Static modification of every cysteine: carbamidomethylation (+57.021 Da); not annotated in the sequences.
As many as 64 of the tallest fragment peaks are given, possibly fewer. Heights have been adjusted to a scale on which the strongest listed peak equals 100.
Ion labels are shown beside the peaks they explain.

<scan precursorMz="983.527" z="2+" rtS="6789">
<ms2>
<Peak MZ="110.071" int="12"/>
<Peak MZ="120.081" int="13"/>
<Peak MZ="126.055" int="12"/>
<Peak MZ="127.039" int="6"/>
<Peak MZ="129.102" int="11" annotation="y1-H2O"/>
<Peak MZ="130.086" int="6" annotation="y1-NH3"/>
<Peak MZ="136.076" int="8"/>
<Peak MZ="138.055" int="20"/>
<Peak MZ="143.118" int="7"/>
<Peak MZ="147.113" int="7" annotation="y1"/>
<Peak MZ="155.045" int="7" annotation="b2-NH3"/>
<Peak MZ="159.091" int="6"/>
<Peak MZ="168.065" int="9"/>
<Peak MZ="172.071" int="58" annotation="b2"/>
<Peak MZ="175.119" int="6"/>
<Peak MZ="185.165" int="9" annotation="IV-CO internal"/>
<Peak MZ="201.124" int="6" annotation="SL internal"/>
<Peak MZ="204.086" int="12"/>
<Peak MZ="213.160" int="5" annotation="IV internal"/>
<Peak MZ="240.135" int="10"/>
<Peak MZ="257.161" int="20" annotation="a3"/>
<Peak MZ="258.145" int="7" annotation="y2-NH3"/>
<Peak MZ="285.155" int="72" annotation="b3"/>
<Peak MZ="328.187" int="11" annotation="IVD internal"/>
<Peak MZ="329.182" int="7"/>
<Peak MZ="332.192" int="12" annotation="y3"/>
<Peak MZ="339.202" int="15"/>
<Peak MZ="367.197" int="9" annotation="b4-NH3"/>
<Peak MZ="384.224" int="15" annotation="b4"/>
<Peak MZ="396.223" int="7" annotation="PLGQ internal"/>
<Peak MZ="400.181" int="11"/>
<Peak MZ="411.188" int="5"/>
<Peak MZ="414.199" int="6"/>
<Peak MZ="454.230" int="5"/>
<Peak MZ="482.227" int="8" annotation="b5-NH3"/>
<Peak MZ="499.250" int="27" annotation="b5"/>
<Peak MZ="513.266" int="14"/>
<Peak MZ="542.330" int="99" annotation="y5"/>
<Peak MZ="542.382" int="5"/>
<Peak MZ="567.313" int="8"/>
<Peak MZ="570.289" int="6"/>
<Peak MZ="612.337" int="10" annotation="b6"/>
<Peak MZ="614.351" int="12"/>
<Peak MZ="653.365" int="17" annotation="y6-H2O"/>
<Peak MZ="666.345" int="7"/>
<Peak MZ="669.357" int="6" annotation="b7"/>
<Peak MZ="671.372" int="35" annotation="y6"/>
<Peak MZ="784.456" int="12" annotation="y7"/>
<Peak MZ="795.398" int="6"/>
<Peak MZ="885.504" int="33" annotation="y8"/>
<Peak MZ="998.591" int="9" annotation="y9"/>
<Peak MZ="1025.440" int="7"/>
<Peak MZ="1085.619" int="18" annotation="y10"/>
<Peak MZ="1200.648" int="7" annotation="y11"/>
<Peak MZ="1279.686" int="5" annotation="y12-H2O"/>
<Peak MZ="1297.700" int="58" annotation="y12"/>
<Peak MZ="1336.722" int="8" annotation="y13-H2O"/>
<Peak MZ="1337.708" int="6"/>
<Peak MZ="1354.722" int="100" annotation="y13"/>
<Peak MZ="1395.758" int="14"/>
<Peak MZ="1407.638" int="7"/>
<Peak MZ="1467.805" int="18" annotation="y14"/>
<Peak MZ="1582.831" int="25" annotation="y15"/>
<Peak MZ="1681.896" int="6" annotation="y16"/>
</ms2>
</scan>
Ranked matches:
  GNIVDIGPDSLTIEPLGQK	0.99
Calculated monoisotopic mass: 1965.0419 Da; Intensity explained: 75%; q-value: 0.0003; Source protein: Unconventional myosin-VI (MYO6, E1BPK6); Residues: 19-37; Protein's organism: Bos taurus; Neutral mass: 1965.039 Da

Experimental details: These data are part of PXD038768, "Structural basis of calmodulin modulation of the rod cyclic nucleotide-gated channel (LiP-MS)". The sample material stems from Bos taurus. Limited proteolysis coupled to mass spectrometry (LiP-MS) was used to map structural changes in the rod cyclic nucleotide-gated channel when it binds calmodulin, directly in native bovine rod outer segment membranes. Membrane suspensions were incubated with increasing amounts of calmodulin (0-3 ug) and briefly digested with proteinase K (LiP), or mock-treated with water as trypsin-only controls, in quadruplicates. Sample details: material: rod outer segment membranes. Protein cleavage by trypsin. Mass spectrometer Orbitrap Exploris 480, fragmentation HCD.